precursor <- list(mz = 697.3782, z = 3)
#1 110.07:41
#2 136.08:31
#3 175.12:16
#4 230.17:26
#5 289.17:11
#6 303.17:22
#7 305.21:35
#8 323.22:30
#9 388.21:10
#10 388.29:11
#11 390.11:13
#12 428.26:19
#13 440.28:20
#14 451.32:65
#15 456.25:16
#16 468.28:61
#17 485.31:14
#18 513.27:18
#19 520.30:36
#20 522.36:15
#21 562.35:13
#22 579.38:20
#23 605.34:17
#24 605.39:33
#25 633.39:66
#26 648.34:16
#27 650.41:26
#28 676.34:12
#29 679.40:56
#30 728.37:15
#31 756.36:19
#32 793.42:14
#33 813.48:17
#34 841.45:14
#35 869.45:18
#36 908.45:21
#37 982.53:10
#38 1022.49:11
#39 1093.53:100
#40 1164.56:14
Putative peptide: [+304.2071]-SQIC[+57.0215]DNAALYAQK[+304.2071] (secure, 99%)
Mods: a TMTpro tag on the N-terminus, carbamidomethylation on C4 and a TMTpro tag on K13
Calculated mass: 2089.1123 Da
Precursor error: +0.2 ppm
Cleavages seen: 11 of 12
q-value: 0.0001
Source protein: Exportin-2 (Cse1l, Q9ERK4)
Neutral mass: 2089.113 Da
Order taken from the database: S1-Q2
Fragment matches: immonium Y 136.08, cleaved tag 305.21, int(C[+57.0215]DN) 390.11, y1 451.32, b2 520.30, y2-17 562.35, y2 579.38, a3 605.39, b3 633.39, y3 650.41, b4 793.42, y4 813.48, b5 908.45, b6 1022.49, b7 1093.53, b8 1164.56

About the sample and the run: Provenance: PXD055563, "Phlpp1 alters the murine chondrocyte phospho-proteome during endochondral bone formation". Source organism: Mus musculus. Recorded for this sample: material: chondrocytes; extract: total protein (unenriched); fraction: 04. Proteolysis: trypsin. Instrument | Orbitrap Fusion Lumos.